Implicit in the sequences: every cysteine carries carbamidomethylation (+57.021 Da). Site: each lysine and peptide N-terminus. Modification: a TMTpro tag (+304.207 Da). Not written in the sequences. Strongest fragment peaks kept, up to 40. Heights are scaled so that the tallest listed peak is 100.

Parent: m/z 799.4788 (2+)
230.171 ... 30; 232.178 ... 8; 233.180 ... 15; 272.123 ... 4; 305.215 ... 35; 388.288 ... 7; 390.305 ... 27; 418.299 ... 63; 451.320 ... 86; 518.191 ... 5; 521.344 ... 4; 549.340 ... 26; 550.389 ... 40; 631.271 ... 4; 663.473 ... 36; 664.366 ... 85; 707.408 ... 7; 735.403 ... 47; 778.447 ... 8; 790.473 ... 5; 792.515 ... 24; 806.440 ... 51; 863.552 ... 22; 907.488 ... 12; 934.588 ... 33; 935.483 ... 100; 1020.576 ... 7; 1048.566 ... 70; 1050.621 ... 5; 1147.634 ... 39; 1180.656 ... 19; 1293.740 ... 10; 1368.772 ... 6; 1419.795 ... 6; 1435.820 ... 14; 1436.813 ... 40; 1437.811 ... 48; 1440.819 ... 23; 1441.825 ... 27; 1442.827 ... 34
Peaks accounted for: 272.123 is AAE internal; 305.215 is whole tag; 390.305 is a1; 418.299 is b1; 451.320 is y1; 521.344 is a2; 549.340 is b2; 550.389 is y2; 663.473 is y3; 664.366 is b3; 707.408 is a4; 735.403 is b4; 778.447 is a5; 790.473 is p-H2O++; 792.515 is y4; 806.440 is b5; 863.552 is y5; 907.488 is a6; 934.588 is y6; 935.483 is b6; 1020.576 is a7; 1048.566 is b7; 1147.634 is b8; 1180.656 is y8
Ranking: {"LMDAAELVK": "almost certain"}
Elemental formula: C59[13C]14H126N12[15N]4O20S; Explained intensity: 75%; Cleavages seen: 8 of 8; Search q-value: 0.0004; Source protein: CWF19-like protein 1 (CWF19L1, Q69YN2); Position in protein: 248-256

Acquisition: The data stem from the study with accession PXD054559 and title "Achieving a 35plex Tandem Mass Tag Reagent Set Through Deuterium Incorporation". The sample under study is from Homo sapiens. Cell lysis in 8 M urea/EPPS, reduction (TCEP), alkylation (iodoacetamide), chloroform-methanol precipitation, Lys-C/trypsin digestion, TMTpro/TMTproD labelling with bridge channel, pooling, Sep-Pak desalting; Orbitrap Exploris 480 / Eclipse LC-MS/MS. The sample: material: cells. Enzymatic digestion was performed using trypsin. Which fragmentation method? HCD.